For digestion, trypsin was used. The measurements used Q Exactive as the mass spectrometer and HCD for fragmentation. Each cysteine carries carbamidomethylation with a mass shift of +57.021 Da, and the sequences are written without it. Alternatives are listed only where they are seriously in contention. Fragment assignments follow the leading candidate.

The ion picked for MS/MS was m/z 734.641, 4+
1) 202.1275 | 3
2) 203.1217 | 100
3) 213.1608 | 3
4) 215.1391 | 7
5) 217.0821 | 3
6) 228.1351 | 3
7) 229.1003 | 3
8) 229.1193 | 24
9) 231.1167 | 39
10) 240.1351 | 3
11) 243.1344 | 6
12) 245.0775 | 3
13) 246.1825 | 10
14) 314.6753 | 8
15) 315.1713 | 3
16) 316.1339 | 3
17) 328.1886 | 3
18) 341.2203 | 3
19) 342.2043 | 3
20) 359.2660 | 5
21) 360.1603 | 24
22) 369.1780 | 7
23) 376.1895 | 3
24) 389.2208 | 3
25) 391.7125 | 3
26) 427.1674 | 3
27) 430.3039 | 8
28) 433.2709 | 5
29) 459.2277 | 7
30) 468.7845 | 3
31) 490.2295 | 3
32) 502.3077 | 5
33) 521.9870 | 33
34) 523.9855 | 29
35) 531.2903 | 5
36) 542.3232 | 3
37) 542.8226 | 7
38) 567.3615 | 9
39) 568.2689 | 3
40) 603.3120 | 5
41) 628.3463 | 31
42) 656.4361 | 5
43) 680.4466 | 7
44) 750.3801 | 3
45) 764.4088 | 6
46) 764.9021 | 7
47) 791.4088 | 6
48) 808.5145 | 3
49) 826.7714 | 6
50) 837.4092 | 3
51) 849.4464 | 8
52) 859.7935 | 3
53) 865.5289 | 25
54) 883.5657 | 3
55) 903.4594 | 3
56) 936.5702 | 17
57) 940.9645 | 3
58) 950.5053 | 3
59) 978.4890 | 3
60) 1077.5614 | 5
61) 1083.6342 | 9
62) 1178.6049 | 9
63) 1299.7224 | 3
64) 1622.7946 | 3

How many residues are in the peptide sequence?
Number of residues: 27.

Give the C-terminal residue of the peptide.
K, that is, lysine.

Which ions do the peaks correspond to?
a2 (203.1217), internal VL (213.1608), internal SE (217.0821), internal PM (229.1003), internal VE (229.1193), b2 (231.1167), y2 (246.1825), internal PMS (316.1339), internal VEV (328.1886), internal EVL (342.2043), y3 (359.2660), b3 (360.1603), y4 (430.3039), y8++ (433.2709), b4 (459.2277), y9++ (468.7845), y10++ (542.3232), y5 (567.3615), y6 (680.4466), y14++ (764.4088), y7 (808.5145), y8 (865.5289), y9 (936.5702), y10 (1083.6342), y12 (1299.7224)

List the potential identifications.
1. MVEVLAEEAHVVTPMSEFAGQIHAIVK 0.99

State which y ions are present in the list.
y2, y3, y4, y5, y6, y7, y8, y9, y10, y12 and y14.

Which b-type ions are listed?
b2, b3 and b4.

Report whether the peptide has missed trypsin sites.
No.